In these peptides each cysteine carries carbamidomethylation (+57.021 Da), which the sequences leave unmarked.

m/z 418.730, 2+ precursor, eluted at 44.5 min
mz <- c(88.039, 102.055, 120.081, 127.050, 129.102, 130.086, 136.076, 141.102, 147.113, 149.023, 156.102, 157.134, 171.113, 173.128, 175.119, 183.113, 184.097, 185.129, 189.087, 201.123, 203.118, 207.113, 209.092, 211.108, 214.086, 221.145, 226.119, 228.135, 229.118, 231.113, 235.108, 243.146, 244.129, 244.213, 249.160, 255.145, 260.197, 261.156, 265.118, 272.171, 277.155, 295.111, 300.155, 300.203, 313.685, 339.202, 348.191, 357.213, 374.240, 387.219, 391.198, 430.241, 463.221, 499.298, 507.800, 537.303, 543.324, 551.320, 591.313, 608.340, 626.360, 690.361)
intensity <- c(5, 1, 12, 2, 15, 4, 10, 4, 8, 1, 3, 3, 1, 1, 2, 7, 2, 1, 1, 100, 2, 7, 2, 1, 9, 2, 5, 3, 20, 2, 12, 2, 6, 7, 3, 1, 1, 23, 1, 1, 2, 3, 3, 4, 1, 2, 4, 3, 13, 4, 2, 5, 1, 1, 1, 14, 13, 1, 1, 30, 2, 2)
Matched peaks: y1 at 147.11, y2 at 261.16, y3 at 374.24, y4 at 537.30, y5 at 608.34, b2 at 229.12, b3 at 300.16, b4 at 463.22, y1-H2O at 129.10, y1-NH3 at 130.09, y2-H2O at 243.15, y2-NH3 at 244.13, y3-NH3 at 357.21, y5-NH3 at 591.31, b2-H2O at 211.11, a1 at 88.04, a2 at 201.12, internal LA-CO at 157.13, internal LA at 185.13, internal AY-CO at 207.11, internal LN at 228.14, internal AY at 235.11, internal YL-CO at 249.16, internal YL at 277.16, internal LAY at 348.19, internal YLN at 391.20, immonium Y at 136.08
First choice: DLAYLNK
Match probability: 99%
Mods: none
Bond coverage: 5 of 6
Precursor neutral mass: 835.445 Da
Order taken from the database: D1-L2

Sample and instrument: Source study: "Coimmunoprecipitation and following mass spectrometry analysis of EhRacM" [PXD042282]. The biological source of the sample is Entamoeba histolytica HM-1:IMSS. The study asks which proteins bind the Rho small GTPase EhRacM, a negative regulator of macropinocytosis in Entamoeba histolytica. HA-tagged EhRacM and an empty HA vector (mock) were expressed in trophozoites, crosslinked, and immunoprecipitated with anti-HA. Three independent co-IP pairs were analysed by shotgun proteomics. Experimental condition: strain: HM-1:IMSS; material: trophozoites; genotype: HA-EhRacM overexpression; treatment: DSP crosslinking; medium: BIS medium; extract: anti-HA co-immunoprecipitation eluate. enzyme=trypsin. Acquisition was done on Orbitrap Fusion Lumos.